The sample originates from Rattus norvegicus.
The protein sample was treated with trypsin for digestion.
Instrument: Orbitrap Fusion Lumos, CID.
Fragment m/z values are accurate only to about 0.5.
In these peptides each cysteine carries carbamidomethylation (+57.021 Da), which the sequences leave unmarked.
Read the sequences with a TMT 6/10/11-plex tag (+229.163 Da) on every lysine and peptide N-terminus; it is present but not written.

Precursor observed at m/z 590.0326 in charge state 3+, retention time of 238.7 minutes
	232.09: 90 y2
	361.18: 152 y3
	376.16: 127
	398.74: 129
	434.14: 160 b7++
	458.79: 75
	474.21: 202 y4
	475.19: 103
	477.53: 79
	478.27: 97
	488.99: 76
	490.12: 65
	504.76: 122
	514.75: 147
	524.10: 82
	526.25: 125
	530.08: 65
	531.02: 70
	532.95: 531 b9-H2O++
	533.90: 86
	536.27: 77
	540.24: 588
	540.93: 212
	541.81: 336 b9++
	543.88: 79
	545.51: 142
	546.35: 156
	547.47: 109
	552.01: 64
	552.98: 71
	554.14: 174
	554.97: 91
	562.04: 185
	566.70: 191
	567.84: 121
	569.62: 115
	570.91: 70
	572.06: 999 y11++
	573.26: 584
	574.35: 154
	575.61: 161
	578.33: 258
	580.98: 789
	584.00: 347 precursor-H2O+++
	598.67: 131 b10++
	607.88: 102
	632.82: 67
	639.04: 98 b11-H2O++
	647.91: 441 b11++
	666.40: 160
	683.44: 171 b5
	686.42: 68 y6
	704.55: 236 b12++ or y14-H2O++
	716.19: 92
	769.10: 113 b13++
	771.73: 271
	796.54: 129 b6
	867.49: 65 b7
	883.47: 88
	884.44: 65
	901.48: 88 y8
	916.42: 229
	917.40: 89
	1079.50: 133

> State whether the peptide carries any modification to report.
No, there is none to report.

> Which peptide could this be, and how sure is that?
LGLLGLANTLVIEGR
Posterior probability: 99%

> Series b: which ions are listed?
b5, b6, b7, b9, b10, b11 and b13.

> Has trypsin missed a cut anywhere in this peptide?
None were missed.

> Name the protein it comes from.
Peroxisomal multifunctional enzyme type 2 (Hsd17b4, P97852), residues 169 to 183.